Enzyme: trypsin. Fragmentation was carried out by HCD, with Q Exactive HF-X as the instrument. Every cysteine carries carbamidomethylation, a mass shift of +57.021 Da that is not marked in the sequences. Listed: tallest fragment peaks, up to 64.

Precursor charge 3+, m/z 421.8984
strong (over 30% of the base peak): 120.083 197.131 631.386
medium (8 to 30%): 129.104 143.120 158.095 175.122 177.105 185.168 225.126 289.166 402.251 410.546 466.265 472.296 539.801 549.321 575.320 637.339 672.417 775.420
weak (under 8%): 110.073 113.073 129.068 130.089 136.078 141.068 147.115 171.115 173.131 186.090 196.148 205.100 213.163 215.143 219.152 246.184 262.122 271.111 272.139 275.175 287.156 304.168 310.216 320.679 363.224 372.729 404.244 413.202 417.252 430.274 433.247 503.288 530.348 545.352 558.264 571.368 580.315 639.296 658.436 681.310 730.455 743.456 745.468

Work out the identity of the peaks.
y1 at 175.122, y2 at 289.166, y3 at 402.251, y4 at 549.321, y6 at 775.420, y7++ at 466.265, y8++ at 539.801, y9++ at 575.320, b2 at 186.090, y2-NH3 at 272.139, a2 at 158.095, Imm-F at 120.083

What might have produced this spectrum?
{"NAFRPEFLNR": "99%"}